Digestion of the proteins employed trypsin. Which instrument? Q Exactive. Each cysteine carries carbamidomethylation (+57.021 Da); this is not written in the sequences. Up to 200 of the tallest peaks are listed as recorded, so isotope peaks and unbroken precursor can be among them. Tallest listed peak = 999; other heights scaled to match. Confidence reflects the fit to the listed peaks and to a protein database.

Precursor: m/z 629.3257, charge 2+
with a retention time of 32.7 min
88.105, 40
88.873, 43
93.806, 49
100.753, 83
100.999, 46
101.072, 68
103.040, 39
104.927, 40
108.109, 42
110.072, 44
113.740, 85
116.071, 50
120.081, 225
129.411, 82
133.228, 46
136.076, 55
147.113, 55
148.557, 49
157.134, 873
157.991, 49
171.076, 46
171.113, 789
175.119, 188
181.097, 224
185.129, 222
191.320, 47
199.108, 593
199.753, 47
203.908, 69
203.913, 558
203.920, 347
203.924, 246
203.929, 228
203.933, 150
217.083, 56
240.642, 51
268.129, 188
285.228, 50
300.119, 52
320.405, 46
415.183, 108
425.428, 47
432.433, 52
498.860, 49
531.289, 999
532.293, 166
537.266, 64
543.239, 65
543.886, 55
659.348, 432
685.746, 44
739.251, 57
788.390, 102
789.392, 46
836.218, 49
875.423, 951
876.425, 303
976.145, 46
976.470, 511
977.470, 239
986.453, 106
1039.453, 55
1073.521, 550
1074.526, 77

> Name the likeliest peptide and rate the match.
{"ALPTSEQPSTAR": "confident"}

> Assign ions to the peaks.
ion	m/z
y1 +R	175.119
y5	531.289
y6 +Q	659.348
y7 +E	788.390
y8 +S	875.423
y9 +T	976.470
y10 +P	1073.521
y10 2+	537.266
b2 +AL	185.129
a2	157.134
internal PT-CO	171.113
internal PT-H2O	181.097
internal PT	199.108
internal SE	217.083
internal PTSE	415.183
internal PTSEQ	543.239
immonium Q	101.072
y5 isotope	532.293
y7 isotope	789.392
y8 isotope	876.425
y9 isotope	977.470
y10 isotope	1074.526

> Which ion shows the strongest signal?
You are looking at y5 at m/z 531.289, which corresponds to the last 5 residues (PSTAR), charge 1+.

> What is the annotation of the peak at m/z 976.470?
What appears at m/z 976.470 is y9, namely the last 9 residues (TSEQPSTAR), charge 1+.

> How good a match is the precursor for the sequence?
Error +0.6 ppm vs. calculated m/z 629.3253.